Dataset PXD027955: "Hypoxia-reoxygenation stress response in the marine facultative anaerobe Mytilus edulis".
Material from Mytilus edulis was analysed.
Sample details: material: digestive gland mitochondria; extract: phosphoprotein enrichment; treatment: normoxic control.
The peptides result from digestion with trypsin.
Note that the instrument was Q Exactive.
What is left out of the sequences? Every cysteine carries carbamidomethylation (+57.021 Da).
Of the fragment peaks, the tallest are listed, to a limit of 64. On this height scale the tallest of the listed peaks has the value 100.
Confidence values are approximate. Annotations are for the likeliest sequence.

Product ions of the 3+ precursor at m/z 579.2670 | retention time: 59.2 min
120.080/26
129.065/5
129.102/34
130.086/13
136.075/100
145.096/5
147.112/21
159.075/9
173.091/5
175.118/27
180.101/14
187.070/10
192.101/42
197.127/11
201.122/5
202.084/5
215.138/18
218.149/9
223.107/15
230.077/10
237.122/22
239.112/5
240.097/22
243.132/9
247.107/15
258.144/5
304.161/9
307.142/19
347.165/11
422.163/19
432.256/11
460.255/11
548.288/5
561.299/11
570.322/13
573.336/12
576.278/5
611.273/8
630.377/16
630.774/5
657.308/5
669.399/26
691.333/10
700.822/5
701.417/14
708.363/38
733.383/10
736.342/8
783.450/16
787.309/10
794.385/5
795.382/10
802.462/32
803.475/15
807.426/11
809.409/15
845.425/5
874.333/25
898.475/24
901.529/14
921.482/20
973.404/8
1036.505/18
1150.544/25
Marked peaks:
ion	m/z
y1	175.118
y2	304.161
y3	432.256
y4	561.299
y5	708.363
y6	807.426
y7	921.482
y8	1036.505
y9	1150.544
y10^2	657.308
y11^2	700.822
y12^2	736.342
y5-NH3	691.333
b2-H2O	247.107
a2	237.122
imm. F	120.080
imm. Y	136.075
Call: YTASYNDNVFEKER (firm)
Molecular formula: C76H110N20O27 | Calculated mass: 1734.7849 Da | Explained intensity: 37% | Backbone bonds with an ion: 12 of 13 | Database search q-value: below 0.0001 | Neutral mass: 1734.779 Da